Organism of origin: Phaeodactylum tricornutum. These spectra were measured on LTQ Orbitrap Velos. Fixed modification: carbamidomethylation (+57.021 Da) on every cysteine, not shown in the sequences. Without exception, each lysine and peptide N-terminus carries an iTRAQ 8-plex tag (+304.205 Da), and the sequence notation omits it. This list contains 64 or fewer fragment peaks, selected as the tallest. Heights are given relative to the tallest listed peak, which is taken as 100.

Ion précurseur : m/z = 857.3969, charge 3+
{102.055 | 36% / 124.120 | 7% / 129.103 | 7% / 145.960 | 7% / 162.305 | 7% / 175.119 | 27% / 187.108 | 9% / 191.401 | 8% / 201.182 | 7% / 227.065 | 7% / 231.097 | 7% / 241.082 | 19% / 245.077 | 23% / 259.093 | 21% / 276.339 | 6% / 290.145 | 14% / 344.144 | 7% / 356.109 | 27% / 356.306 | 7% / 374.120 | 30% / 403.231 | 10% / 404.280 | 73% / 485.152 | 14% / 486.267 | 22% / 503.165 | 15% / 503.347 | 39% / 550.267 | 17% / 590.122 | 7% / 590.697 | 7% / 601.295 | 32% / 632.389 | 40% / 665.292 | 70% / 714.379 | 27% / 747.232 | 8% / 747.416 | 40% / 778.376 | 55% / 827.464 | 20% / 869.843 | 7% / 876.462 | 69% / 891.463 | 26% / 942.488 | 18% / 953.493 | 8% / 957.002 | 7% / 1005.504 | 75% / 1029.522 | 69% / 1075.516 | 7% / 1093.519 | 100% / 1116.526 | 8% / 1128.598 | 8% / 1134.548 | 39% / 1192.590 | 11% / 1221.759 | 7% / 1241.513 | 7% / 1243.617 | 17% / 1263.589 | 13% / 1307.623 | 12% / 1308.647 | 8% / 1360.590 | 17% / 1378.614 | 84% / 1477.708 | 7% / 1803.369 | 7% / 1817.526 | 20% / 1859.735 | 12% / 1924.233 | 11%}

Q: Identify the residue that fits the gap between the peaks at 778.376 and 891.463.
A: The step is 113.087; leucine or isoleucine (L/I) has residue mass 113.084 and matches it.

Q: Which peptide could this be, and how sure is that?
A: VVEDEEEEDVSDLLDM[+15.9949]LDR
Certainty: 99%

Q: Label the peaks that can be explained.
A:
175.119: y1 +R
290.145: y2 +D
403.231: y3 +L
550.267: y4 +M[+15.9949]
665.292: y5 +D
778.376: y6 +L
891.463: y7 +L
1093.519: y9 +SD
1192.590: y10 +V
1307.623: y11 +D
404.280: b1 +V
503.347: b2 +V
632.389: b3 +E
747.416: b4 +D
876.462: b5 +E
1005.504: b6 +E
1134.548: b7 +E
1263.589: b8 +E
1378.614: b9 +D
486.267: y4-64
601.295: y5-64
714.379: y6-64
827.464: y7-64
942.488: y8-64
1029.522: y9-64
1075.516: y9-18
1128.598: y10-64
1243.617: y11-64
1116.526: b7-18
1360.590: b9-18
187.108: int. VS
227.065: int. ED-18
231.097: int. EE-28
241.082: int. EE-18
245.077: int. ED
259.093: int. EE
344.144: int. VED
356.109: int. EDE-18
374.120: int. EDE
503.165: int. EDEE
102.055: E immonium
1308.647: y11 13C